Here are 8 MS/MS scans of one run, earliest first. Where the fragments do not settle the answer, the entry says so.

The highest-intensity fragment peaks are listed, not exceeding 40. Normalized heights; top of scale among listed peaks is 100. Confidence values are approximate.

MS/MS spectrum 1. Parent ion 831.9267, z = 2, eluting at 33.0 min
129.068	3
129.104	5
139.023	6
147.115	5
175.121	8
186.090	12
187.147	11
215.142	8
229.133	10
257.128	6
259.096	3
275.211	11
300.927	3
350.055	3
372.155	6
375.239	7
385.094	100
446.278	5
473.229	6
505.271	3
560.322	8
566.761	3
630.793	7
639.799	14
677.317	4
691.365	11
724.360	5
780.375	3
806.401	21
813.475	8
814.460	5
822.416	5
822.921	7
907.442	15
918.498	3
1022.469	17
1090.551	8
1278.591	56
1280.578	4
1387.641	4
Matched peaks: y1-H2O = 129.104; y1 = 147.115; a2 = 187.147; b2 = 215.142; y2 = 275.211; b4 = 473.229; y4 = 505.271; y6 = 677.317; y13++ = 724.360; p-H2O++ = 822.416; p-NH3++ = 822.921; y8 = 918.498; y10 = 1090.551; b13 = 1387.641
Suggested sequence: TLEEVGDKLGDDDKK at M+1 - 99%
Neutral mass: 1661.839 Da (M+1 peak)

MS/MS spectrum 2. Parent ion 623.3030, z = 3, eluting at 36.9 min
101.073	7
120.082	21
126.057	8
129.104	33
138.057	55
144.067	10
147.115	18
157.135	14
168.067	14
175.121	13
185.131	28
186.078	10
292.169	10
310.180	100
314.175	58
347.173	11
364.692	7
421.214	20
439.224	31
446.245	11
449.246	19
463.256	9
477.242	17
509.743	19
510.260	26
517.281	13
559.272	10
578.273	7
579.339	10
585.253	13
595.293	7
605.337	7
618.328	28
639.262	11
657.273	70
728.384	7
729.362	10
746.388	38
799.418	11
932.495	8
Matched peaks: imm. Q = 101.073; a2 = 157.135; y1 = 175.121; b2 = 185.131; y3 = 347.173; y7-H2O++ = 364.692; y4 = 446.245; y5 = 517.281; y6 = 618.328; y7-H2O = 728.384; y7-NH3 = 729.362; y7 = 746.388; y9 = 932.495
Suggested sequence: ALKDNDMM[Oxidation]SVQTAVGDR at M+1 - 55% or ALKDNDM[Oxidation]MSVQTAVGDR at M+1 - 45%
Species: Leuconostoc gasicomitatum
Neutral mass: 1866.887 Da (M+1 peak)

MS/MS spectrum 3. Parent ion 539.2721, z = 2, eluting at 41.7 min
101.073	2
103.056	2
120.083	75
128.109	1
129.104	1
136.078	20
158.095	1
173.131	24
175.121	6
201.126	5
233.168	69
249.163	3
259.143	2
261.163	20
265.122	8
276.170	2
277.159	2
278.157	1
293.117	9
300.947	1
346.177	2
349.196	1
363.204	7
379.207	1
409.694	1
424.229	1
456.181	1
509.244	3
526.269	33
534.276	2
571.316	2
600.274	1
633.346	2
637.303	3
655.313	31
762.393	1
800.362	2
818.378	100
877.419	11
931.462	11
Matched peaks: y1-H2O = 129.104; a2 = 173.131; b2 = 201.126; y2 = 278.157; y3 = 349.196; y5 = 534.276; y6 = 633.346; y7 = 762.393; y8 = 877.419
Suggested sequence: TVDEVNAAMK - 90%
Precursor mass error: +11.5 ppm
Neutral mass: 1076.530 Da
Peptide ends: one end was not made by the enzyme

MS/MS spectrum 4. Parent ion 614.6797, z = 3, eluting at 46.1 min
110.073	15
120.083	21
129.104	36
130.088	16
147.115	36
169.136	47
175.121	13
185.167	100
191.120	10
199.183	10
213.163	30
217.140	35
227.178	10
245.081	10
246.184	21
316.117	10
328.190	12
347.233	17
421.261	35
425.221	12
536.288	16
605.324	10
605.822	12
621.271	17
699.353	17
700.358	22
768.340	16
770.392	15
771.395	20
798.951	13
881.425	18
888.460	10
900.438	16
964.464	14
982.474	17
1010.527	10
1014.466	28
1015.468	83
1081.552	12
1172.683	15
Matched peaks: imm. H = 110.073; y1-H2O = 129.104; y1-NH3 = 130.088; y1 = 147.115; a2 = 217.140; y2 = 246.184; y3 = 347.233; y15++ = 798.951; y11 = 1172.683
Suggested sequence: LMSTVHPAPNGYIITVK at M+1 - 90%
Neutral mass: 1841.017 Da (M+1 peak)

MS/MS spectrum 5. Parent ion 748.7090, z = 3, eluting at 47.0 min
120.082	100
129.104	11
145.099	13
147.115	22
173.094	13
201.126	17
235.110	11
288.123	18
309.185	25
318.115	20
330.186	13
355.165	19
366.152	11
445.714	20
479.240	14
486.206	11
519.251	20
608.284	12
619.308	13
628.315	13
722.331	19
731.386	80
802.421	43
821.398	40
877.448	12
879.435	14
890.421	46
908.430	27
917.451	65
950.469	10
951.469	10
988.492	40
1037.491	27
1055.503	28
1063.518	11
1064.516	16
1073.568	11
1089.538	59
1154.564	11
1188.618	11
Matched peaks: imm. F = 120.082; y1-H2O = 129.104; int(TA-CO) = 145.099; y1 = 147.115; int(TA) = 173.094; int(VT) = 201.126; int(SF) = 235.110; int(TAD) = 288.123; int(PEQ) = 355.165; b3 = 366.152; b8-H2O++ = 445.714; b4 = 479.240; int(PEQM) = 486.206; b9-H2O++ = 519.251; b5 = 608.284; b11-H2O++ = 619.308; b11++ = 628.315; b6 = 722.331; y6 = 731.386; y7 = 802.421; b7 = 821.398; b8-H2O = 890.421; b8 = 908.430; y8 = 917.451; y9 = 988.492; b9-H2O = 1037.491; b9 = 1055.503; y10 = 1089.538; b10 = 1154.564; y11 = 1188.618
Suggested sequence: NNHIENVSFVTADAPEQMVK at M+1 - 99%
Neutral mass: 2243.105 Da (M+1 peak)

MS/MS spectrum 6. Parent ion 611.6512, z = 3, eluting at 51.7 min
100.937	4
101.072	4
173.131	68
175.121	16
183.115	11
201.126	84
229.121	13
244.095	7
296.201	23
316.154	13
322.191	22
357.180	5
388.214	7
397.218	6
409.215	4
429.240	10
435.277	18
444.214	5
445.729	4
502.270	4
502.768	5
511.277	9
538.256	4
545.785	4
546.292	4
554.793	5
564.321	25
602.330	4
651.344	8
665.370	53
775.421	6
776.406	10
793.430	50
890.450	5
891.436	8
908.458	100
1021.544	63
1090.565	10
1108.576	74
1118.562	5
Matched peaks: a2 = 201.126; b2 = 229.121; y3 = 409.215; y4 = 538.256; y5 = 651.344
Suggested sequence: VELHEITDGSVLEFDK at M+2 - 45%
Neutral mass: 1831.932 Da (M+2 peak)

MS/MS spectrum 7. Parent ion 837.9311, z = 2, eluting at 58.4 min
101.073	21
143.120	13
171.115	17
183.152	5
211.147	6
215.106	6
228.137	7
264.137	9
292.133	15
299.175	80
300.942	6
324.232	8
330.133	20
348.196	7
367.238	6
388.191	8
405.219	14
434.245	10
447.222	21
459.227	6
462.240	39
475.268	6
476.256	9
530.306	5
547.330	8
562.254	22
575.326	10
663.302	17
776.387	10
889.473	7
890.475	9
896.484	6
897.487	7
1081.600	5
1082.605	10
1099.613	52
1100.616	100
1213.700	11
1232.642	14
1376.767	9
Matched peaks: b2 = 215.106; b3 = 330.133; y4 = 475.268; y11 = 1232.642
Suggested sequence: DVDIPFEGVIN[Deamidated]NVSR - 15% or DVDIPFEGVLN[Deamidated]NVSR - 15%
Neutral mass: 1673.848 Da

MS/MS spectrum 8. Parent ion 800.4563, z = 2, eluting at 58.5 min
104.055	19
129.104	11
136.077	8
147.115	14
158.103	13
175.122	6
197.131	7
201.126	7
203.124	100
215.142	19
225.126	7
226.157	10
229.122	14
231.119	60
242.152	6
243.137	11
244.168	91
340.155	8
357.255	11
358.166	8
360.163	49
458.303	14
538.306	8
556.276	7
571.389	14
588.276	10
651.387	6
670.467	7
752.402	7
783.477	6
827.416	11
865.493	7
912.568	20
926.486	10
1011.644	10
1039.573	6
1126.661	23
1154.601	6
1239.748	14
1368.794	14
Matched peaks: imm. M = 104.055; y1-H2O = 129.104; y1 = 147.115; int(LT-H2O) = 197.131; int(VE-CO) = 201.126; a2 = 203.124; int(LT) = 215.142; int(EL-H2O) = 225.126; y2-H2O = 226.157; int(VE) = 229.122; b2 = 231.119; int(EL) = 243.137; y2 = 244.168; int(ELD-H2O) = 340.155; y3 = 357.255; int(ELD) = 358.166; b3 = 360.163; y4 = 458.303; y5 = 571.389; b5 = 588.276; y8 = 912.568; y10 = 1126.661; y11 = 1239.748; y12 = 1368.794
Suggested sequence: MVELDVNQVLTIPK at M+1 - 99%
Species: Leuconostoc gelidum
Neutral mass: 1598.898 Da (M+1 peak)

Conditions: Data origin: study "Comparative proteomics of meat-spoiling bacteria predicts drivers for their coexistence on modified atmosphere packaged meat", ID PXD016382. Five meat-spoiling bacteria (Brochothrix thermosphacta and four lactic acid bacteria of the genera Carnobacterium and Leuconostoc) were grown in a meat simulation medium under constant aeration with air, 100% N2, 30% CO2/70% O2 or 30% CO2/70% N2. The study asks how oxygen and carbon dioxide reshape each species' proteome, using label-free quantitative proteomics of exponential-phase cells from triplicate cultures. Sample details: material: bacterial cells; medium: meat simulation medium; time: exponential growth phase. Proteins were subjected to digestion with trypsin. Instrument and fragmentation method: Q Exactive HF-X, HCD.